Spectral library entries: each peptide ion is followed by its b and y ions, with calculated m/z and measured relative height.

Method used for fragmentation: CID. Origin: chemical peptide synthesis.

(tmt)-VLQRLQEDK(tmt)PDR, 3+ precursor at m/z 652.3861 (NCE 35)
891.020(1.000) b(11)²⁺;
606.351(0.400) b(8)²⁺;
744.457(0.150) y(4);
372.732(0.110) y(4)²⁺;
548.837(0.090) b(7)²⁺;
1211.695(0.090) b(8);
363.745(0.060) b(4)²⁺;
570.381(0.060) b(3);
726.482(0.060) b(4);
784.980(0.050) b(9)²⁺;
813.960(0.040) y(11)²⁺;
430.245(0.030) y(5)²⁺;
387.199(0.020) y(3);
494.767(0.020) y(6)²⁺;
859.484(0.020) y(5);
988.526(0.020) y(6);
329.239(0.010) b(1);
484.316(0.010) b(6)²⁺;
1096.668(0.010) b(7)

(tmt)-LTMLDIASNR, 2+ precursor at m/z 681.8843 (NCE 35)
560.315(1.000) y(5);
803.453(0.920) b(5);
1020.514(0.230) y(9);
343.254(0.120) b(1);
987.575(0.100) b(7);
575.342(0.090) b(3);
916.538(0.080) b(6);
444.302(0.070) b(2);
788.426(0.060) y(7);
919.467(0.060) y(8);
376.194(0.050) y(3);
675.342(0.050) y(6);
447.231(0.040) y(4);
688.427(0.040) b(4);
1188.650(0.040) b(9);
1074.607(0.020) b(8)

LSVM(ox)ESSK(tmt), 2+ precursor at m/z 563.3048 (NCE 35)
463.308(1.000) y(2);
550.340(0.450) y(3);
679.382(0.340) y(4);
376.276(0.330) y(1);
413.713(0.300) y(5)²⁺;
826.418(0.170) y(5);
447.227(0.150) b(4);
506.763(0.080) y(7)²⁺;
663.302(0.080) b(6);
576.270(0.060) b(5);
750.334(0.050) b(7);
300.192(0.020) b(3);
925.486(0.020) y(6)

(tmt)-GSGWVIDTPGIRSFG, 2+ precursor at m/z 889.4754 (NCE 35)
944.504(1.000) b(7);
834.447(0.843) y(8);
716.393(0.157) b(5);
617.324(0.112) b(4);
733.399(0.112) y(7);
829.477(0.090) b(6);
1045.552(0.079) b(8);
734.909(0.067) b(12)²⁺;
431.245(0.056) b(3);
1062.558(0.056) y(10);
851.959(0.045) b(14)²⁺;
949.474(0.045) y(9);
1161.626(0.034) y(11);
636.346(0.022) y(6);
702.867(0.022) y(13)²⁺;
374.224(0.011) b(2);
466.241(0.011) y(4);
1199.626(0.011) b(10);
1312.710(0.011) b(11);
1347.706(0.011) y(12);
1404.727(0.011) y(13);
1491.759(0.011) y(14)